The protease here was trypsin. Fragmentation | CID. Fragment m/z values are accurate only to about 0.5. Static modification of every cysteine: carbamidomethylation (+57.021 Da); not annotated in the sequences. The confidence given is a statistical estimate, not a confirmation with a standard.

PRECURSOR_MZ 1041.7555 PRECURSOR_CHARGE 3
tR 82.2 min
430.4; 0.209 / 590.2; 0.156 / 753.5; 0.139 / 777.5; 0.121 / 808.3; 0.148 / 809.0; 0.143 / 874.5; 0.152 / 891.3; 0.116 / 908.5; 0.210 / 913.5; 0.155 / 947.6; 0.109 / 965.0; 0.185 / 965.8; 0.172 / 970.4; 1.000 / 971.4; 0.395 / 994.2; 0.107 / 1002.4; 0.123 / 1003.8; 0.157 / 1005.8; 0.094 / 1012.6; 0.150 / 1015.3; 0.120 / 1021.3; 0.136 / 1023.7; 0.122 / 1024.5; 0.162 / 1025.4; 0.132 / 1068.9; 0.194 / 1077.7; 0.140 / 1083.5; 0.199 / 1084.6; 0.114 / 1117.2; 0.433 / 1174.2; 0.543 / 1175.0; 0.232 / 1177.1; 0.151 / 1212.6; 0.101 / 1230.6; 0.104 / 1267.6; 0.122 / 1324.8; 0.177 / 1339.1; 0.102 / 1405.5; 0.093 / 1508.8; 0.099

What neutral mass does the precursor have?
(m/z − 1.00728) × 3 = 3122.245 Da.

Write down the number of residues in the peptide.
Number of residues: 27.

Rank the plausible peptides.
TTLCSTLNCGSNAQCNEEIGCYCPEGK
ID confidence: 99%

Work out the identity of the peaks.
430.4 y4, 590.2 y5, 753.5 y6, 777.5 b7, 808.3 y13++, 874.5 b8-NH3, 891.3 b8, 913.5 y7, 947.6 b17-H2O++, 965.0 y16++, 970.4 y8, 971.4 y8 isotope, 1021.3 b18++, 1077.7 b19++, 1083.5 y9, 1084.6 y9 isotope, 1117.2 y19++, 1174.2 y20++, 1177.1 b21-H2O++, 1212.6 y10, 1230.6 y21++, 1267.6 b22++, 1324.8 y23++, 1508.8 b14

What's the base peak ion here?
What appears at m/z 970.4 is y8, namely the last 8 residues (GCYCPEGK), charge 1+.

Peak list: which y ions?
y4, y5, y6, y7, y8, y9, y10, y13, y16, y19, y20, y21 and y23.